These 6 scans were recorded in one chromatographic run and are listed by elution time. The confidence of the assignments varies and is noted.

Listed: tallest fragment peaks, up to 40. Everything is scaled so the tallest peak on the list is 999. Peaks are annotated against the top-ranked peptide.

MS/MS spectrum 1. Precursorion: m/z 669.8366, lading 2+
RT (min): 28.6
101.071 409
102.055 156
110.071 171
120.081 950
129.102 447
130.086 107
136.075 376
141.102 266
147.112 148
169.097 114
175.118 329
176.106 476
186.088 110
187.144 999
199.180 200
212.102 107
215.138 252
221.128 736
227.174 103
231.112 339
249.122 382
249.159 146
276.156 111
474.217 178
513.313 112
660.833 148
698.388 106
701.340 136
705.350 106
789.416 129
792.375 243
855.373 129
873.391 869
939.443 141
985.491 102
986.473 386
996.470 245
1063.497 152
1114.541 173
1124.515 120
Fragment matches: y1+ +R at 175.118, y6+ at 705.350, y7+ +S at 792.375, y8+ +F at 939.443, y9+ +G at 996.470, y10+ +Q at 1124.515, b2+ +TI at 215.138, b10+ at 1063.497, a2+ at 187.144, p-H2O++ at 660.833, imm Q at 101.071, imm F at 120.081
Best candidate: TIQGFSTAAE(cam)TR
Confidence: moderate
Other possibilities: nothing close

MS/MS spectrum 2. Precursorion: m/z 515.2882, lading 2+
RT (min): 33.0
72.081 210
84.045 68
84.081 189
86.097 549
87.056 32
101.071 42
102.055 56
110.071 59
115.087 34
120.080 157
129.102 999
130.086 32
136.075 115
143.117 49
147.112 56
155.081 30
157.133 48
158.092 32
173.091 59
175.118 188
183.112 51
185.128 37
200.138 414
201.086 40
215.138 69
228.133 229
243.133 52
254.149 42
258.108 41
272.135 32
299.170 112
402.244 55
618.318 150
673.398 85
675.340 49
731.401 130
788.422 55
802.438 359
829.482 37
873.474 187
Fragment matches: y1+ +R at 175.118, y3+ +LN at 402.244, y5+ +SE at 618.318, y6+ +L at 731.401, y7+ +A at 802.438, y8+ +A at 873.474, b2+ +(cam)-VA at 228.133, b3+ +A at 299.170, y1-NH3+ at 158.092, y2-NH3+ at 272.135, a1+ at 129.102, a2+ at 200.138, int AL-CO at 157.133, int AL at 185.128, int EL-CO at 215.138, int EL at 243.133, imm V at 72.081, imm E-H2O at 84.045, imm L/I at 86.097, imm N at 87.056, imm E at 102.055
Best candidate: (cam)-VAALSELNR
Confidence: strong
Other possibilities: nothing close

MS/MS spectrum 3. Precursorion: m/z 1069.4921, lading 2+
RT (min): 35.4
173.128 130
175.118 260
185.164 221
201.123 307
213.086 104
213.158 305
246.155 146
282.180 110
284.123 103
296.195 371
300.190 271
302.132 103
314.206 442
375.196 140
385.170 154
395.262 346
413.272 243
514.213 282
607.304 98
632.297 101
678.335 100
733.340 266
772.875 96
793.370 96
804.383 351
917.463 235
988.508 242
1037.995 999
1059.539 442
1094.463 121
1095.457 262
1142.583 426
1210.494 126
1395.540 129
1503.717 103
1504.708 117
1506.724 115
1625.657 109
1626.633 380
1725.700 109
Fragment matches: y6+ at 607.304, y7+ +A at 678.335, y8+ +D at 793.370, y11+ +GED at 1094.463, y14+ +DAD at 1395.540, y16+ +TE at 1625.657, b2+ +IV at 213.158, b3+ +T at 314.206, b4+ +V at 413.272, b3-H2O+ at 296.195, b4-H2O+ at 395.262, a2+ at 185.164, int VTV-H2O at 282.180, int VTV at 300.190
Best candidate: IVTVVTEDADGEDDASNATSK via the M+1 peak
Confidence: strong
Other possibilities: nothing close

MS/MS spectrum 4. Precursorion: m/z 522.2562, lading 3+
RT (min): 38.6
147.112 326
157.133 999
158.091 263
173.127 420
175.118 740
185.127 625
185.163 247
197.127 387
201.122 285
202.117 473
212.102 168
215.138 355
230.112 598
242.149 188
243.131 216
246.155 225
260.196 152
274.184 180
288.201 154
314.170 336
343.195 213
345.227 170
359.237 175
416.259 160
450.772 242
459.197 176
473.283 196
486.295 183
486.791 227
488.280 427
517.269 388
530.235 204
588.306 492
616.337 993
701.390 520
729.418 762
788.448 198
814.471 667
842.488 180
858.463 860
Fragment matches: y1+ +R at 175.118, y2+ +A at 246.155, y3+ +I at 359.237, y4+ +E at 488.280, y5+ +Q at 616.337, b3+ +(cam)-LC(cam)Q at 459.197, b4+ +A at 530.235, y1-NH3+ at 158.091, int ASA-H2O at 212.102, int ASA at 230.112, int EIA at 314.170
Best candidate: (cam)-LC(cam)QASANFQEIAR
Confidence: moderate
Other possibilities: nothing close

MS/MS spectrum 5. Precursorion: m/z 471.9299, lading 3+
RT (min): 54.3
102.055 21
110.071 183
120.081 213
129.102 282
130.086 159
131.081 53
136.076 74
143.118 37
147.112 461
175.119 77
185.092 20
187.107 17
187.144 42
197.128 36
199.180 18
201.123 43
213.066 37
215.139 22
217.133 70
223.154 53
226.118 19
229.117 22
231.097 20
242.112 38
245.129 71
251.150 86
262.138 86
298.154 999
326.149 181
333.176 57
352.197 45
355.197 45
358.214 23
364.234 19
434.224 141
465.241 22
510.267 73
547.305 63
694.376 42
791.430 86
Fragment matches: y1+ +K at 147.112, y2+ +D at 262.138, y3+ +A at 333.176, y4+ +T at 434.224, y5+ +I at 547.305, y6+ +F at 694.376, y7+ +P at 791.430, b4+ at 510.267, y1-H2O+ at 129.102, y1-NH3+ at 130.086, b2-H2O+ at 242.112, b3-H2O+ at 355.197, a1+ at 131.081, int TI-CO at 187.144, int TI-H2O at 197.128, int TI at 215.139, int PF-CO at 217.133, int IH-CO at 223.154, int PF at 245.129, int IH at 251.150, int TIH at 352.197, int LPF at 358.214, int IHL at 364.234, imm H at 110.071, imm F at 120.081
Best candidate: (cam)-TTIHLPFITADK
Confidence: moderate
Other possibilities: nothing close

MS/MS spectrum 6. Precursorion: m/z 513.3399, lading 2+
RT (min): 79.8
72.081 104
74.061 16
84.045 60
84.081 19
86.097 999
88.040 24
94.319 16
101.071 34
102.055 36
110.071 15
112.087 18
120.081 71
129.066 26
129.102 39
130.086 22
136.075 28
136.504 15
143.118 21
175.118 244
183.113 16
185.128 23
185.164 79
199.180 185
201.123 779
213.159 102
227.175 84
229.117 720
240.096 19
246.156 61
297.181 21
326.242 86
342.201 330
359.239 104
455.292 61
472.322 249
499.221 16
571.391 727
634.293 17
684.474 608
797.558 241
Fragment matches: y1+ +R at 175.118, y2+ +A at 246.156, y3+ +L at 359.239, y4+ +L at 472.322, y5+ +V at 571.391, y6+ +I at 684.474, y7+ +L at 797.558, b2+ +DL at 229.117, b3+ +L at 342.201, a1+ at 88.040, a2+ at 201.123, int LA at 185.128, int IV-CO at 185.164, int LL-CO at 199.180, int IV at 213.159, int LL at 227.175, int LIV at 326.242, imm V at 72.081, imm L/I at 86.097, imm R-NH3 at 112.087
Best candidate: DLLIVLLAR
Confidence: moderate
Other possibilities: nothing close

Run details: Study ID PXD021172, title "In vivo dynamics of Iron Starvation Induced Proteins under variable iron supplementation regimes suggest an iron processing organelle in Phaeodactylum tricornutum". Sample source (organism): Phaeodactylum tricornutum. Sample details: material: cells. The protein sample was treated with trypsin for digestion. The mass spectrometer was Q Exactive Plus.